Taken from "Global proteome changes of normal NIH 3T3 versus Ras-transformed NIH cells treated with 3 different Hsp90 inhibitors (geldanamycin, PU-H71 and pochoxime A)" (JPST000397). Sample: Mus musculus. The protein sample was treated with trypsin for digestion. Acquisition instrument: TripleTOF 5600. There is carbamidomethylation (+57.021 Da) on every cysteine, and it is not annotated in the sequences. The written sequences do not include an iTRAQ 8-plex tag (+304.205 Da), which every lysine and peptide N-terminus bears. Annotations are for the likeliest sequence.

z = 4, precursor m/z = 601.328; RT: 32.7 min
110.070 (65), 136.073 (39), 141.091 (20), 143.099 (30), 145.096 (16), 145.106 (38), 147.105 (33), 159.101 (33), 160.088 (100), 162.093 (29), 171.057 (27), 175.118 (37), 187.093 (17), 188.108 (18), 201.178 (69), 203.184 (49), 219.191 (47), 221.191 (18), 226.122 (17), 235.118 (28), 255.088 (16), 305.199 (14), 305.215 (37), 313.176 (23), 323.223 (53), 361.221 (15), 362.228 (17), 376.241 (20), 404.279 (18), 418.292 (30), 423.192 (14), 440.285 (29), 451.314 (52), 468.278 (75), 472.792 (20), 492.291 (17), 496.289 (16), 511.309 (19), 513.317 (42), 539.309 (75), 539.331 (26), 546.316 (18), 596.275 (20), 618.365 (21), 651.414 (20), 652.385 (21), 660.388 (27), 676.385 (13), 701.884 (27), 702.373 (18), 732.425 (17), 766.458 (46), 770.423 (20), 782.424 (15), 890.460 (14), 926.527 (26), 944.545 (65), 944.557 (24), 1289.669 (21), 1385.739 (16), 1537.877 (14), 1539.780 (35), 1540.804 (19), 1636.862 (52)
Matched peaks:
immonium H 110.070
immonium Y 136.073
y1 175.118
tag ion 305.215
a1 440.285
b1 468.278
y4-NH3 496.289
a2 511.309
y4 513.317
b2 539.309
b3 652.385
y5 660.388
y11++ 701.884
y7 944.545
y10 1289.669
y11-NH3 1385.739
y12 1539.780
y13 1636.862
Candidate sequences: {"YAINPHLTEDQRFPQLR": 0.99}
Molecular formula: C101[13C]7H168N31[15N]O30
Cleavages seen: 11 of 16
Observed mass: 2401.283 Da
Order not fixed by the main ion series: T8-D10, Q11-R12, P14-L16